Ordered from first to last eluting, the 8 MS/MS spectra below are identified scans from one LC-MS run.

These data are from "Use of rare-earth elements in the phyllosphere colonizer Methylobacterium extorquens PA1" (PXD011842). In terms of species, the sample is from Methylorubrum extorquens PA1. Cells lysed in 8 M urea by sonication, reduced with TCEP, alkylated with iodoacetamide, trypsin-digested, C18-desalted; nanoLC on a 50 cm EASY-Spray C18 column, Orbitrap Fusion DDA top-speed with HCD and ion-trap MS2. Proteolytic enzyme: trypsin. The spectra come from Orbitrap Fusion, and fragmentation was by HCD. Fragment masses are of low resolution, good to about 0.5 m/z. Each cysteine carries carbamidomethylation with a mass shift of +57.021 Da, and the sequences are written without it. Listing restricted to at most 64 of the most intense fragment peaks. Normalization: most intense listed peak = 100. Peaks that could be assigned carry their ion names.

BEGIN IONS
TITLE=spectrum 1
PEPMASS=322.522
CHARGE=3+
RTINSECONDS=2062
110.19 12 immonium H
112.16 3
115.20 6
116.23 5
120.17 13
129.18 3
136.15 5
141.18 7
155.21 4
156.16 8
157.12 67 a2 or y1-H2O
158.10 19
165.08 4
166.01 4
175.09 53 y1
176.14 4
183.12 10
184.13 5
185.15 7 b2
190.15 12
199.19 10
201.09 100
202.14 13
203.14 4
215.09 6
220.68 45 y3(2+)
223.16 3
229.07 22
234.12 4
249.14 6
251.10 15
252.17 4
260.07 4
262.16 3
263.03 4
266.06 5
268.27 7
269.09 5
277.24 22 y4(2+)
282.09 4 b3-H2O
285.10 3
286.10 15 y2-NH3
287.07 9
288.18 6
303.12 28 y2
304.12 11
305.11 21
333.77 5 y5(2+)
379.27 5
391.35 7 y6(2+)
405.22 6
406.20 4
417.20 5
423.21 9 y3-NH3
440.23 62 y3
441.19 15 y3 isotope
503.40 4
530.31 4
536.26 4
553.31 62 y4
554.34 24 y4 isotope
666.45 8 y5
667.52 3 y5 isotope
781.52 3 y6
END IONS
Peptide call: ALDILHQR
Confidence: confident, 99%

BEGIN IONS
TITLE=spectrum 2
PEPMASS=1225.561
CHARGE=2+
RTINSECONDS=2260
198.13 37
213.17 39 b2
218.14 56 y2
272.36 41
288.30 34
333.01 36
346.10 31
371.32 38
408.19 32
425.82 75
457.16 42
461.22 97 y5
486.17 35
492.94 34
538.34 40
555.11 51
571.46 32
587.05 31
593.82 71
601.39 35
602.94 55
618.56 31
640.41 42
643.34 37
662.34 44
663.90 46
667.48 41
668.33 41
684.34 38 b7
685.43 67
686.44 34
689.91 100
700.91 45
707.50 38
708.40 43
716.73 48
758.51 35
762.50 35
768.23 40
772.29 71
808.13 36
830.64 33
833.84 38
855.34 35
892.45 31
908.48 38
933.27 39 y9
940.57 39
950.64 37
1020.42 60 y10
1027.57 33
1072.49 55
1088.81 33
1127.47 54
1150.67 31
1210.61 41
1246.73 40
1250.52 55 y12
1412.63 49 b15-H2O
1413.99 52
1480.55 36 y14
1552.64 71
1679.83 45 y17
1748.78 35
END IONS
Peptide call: LVGQSAQSGAATETESDEVEAGDAK
Confidence: fairly confident, 90%

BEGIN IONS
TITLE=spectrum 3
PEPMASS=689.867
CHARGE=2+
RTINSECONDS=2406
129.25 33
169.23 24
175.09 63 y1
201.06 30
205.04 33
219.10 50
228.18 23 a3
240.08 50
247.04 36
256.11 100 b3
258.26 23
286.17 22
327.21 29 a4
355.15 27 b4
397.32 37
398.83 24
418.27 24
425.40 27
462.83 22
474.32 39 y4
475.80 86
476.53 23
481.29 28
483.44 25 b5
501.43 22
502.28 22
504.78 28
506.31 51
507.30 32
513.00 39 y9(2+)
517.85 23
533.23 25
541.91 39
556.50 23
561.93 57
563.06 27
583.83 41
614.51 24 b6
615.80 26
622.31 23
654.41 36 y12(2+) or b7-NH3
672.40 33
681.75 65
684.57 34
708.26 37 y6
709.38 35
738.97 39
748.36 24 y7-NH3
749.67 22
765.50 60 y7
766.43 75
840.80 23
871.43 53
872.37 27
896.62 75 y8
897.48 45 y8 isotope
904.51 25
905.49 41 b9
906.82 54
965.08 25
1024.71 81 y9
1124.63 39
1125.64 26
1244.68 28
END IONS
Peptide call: AALVQMGPHAIDR
Confidence: confident, 99%

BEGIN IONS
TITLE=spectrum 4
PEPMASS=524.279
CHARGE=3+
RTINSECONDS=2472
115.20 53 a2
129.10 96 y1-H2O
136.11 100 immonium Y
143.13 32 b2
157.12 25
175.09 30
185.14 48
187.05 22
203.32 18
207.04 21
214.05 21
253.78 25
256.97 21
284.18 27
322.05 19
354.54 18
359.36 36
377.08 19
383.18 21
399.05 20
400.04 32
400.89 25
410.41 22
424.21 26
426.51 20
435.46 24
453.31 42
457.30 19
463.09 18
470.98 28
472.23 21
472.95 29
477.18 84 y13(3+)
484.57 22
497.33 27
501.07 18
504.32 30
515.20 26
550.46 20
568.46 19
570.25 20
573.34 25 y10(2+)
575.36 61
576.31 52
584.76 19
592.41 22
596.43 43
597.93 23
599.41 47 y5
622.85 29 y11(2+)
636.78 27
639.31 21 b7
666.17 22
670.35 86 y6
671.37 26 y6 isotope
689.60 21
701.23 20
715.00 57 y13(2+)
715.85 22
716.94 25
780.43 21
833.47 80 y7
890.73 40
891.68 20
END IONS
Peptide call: AAPSVVNVYASHVEK
Confidence: confident, 99%

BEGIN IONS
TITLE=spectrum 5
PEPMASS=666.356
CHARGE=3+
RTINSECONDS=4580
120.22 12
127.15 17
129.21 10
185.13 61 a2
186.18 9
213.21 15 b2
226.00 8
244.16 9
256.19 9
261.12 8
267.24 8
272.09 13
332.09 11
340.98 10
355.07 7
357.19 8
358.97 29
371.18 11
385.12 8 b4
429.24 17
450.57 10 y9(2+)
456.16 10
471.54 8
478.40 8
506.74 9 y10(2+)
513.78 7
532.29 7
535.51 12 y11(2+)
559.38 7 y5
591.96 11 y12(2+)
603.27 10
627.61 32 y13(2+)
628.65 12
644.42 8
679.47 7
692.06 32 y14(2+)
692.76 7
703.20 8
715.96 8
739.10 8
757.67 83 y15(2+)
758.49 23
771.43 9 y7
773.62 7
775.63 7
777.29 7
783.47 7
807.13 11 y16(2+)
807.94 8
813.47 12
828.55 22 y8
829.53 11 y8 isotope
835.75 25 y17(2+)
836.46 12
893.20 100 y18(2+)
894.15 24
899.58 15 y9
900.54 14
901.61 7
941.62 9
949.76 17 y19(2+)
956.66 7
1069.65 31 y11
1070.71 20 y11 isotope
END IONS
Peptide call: VLDGVMEAIGLAGPDKAGQR
Confidence: confident, 99%

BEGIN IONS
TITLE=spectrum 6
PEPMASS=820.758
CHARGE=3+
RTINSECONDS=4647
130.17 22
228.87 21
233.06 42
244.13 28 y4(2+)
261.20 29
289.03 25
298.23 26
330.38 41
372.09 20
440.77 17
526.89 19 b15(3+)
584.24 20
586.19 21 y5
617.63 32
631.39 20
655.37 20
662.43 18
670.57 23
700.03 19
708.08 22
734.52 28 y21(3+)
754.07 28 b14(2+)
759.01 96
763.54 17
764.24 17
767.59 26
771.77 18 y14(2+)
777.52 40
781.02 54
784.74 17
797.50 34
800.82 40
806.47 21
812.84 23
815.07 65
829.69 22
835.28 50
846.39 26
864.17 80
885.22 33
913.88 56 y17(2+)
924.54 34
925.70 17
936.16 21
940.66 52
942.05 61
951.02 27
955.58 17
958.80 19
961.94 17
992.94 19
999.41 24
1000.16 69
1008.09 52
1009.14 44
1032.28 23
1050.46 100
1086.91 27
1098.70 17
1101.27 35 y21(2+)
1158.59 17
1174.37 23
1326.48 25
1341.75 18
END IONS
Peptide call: QMIFGGPTSHILSHATVPVLM(ox)AH
Confidence: fairly confident, 90%

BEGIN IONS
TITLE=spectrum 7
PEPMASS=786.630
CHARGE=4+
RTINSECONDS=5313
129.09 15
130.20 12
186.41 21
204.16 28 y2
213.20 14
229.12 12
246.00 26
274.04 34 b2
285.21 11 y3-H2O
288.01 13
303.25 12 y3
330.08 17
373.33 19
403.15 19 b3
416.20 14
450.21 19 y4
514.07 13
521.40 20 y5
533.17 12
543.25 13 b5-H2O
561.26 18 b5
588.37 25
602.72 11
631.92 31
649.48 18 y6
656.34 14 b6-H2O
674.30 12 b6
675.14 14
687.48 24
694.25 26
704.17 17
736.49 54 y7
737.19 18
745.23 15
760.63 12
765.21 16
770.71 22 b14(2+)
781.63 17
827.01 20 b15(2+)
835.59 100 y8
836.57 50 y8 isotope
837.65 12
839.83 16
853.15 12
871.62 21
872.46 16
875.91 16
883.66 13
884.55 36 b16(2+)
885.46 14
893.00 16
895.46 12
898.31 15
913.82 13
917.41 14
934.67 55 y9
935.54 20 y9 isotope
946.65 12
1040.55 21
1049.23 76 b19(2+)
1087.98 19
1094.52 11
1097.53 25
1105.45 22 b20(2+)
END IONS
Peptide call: CLESAIANAENNHDLDVDDLVVSQAFVGK
Confidence: confident, 99%

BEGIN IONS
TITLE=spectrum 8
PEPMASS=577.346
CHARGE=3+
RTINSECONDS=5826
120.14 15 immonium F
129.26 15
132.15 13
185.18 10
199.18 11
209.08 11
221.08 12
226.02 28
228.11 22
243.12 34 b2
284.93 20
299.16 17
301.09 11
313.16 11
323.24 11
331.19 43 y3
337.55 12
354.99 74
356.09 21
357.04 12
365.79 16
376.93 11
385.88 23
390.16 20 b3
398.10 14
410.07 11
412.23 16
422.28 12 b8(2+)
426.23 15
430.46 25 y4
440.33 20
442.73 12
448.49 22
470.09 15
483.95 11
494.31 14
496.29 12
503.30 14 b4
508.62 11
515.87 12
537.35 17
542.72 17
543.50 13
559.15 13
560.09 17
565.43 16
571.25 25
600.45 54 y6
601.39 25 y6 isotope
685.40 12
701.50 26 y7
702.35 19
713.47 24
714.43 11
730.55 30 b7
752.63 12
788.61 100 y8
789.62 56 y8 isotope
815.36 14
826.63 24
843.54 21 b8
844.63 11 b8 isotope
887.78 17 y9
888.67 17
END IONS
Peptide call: NQFLIGGLVSTGIVALK
Confidence: confident, 99%